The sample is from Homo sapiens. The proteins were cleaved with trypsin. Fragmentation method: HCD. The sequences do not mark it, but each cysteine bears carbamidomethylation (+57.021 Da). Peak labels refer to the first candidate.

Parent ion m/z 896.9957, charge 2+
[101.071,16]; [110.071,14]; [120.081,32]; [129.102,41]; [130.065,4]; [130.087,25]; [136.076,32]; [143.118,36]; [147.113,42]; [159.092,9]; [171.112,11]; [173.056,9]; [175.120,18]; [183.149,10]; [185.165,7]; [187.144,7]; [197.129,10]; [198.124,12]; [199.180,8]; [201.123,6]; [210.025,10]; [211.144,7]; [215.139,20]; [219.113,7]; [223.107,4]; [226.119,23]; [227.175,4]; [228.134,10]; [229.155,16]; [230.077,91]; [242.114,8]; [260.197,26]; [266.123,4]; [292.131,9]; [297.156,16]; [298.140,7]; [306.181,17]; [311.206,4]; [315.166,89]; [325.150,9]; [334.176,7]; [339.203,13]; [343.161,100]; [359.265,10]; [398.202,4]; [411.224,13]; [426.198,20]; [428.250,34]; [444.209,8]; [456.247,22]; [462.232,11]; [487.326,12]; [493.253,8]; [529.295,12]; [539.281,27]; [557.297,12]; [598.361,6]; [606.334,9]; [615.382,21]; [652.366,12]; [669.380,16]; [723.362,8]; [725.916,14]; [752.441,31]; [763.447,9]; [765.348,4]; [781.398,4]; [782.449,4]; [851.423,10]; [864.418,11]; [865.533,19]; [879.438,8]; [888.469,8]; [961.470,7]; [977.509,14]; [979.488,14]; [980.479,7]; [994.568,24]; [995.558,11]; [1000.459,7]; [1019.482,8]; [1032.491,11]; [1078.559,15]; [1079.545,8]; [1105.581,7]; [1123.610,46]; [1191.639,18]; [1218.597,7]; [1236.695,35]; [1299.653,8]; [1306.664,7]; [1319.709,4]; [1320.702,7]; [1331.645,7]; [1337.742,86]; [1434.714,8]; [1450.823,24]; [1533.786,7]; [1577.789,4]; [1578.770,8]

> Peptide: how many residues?
Its length is 16 residues.

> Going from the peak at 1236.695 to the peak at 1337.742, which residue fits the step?
The spacing comes out at 101.047. That corresponds to threonine (T), residue mass 101.048.

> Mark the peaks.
[(343.16, "b4"), (230.08, "b3"), (315.17, "a4"), (1337.74, "y11"), (1123.61, "y9"), (147.11, "y1"), (129.10, "y1-H2O"), (143.12, "int(GL-CO)"), (1236.70, "y10"), (428.25, "a5"), (752.44, "y6"), (539.28, "b6-H2O"), (260.20, "y2"), (130.09, "y1-NH3"), (1450.82, "y12"), (994.57, "y8"), (456.25, "b5"), (615.38, "y5"), (215.14, "int(IT)"), (865.53, "y7"), (669.38, "y11²⁺"), (101.07, "imm Q"), (110.07, "imm H"), (725.92, "y12²⁺"), (487.33, "y4"), (652.37, "b7-H2O"), (557.30, "b6"), (529.30, "a6"), (171.11, "int(GL)"), (359.27, "y3"), (197.13, "int(IT-H2O)"), (228.13, "int(QV)"), (173.06, "b2"), (325.15, "b4-H2O"), (493.25, "int(HQQV)"), (1434.71, "b13"), (199.18, "int(LI-CO)"), (187.14, "int(IT-CO)"), (1306.66, "b12"), (1533.79, "b14"), (598.36, "y5-NH3"), (266.12, "int(HQ)"), (227.18, "int(LI)")]

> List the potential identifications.
  N[Deamidated]GGLITLEELHQQVLK	99%

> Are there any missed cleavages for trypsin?
Count: 0.

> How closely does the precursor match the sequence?
The error is +2.1 ppm relative to the theoretical m/z of 896.9938.

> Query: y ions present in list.
y1, y2, y3, y4, y5, y6, y7, y8, y9, y10, y11 and y12.